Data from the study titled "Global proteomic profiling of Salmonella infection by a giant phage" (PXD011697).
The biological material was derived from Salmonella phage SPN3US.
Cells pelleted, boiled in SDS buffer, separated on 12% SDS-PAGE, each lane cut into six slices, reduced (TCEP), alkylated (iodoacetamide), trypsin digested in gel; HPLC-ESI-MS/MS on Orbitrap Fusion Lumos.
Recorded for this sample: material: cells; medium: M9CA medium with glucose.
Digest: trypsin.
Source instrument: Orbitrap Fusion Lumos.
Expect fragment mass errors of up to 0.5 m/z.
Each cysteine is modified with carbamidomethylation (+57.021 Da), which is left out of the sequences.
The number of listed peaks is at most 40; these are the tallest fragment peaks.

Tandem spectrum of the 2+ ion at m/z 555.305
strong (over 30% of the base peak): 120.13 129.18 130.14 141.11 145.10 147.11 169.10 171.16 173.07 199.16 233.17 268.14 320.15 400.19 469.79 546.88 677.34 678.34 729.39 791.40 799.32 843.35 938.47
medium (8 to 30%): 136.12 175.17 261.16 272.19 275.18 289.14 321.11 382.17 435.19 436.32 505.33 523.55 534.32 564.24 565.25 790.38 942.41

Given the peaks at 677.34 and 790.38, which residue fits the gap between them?
Gap: 113.04 | Match: leucine or isoleucine (L/I) | Residue mass: 113.08

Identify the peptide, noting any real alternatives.
1) TAFILECKK: near certain

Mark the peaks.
[(120.13, "imm. F"), (145.10, "a2"), (147.11, "y1"), (173.07, "b2"), (275.18, "y2"), (320.15, "b3"), (435.19, "y3"), (564.24, "y4"), (677.34, "y5"), (790.38, "y6")]

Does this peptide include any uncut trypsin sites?
Missed after K8; count 1.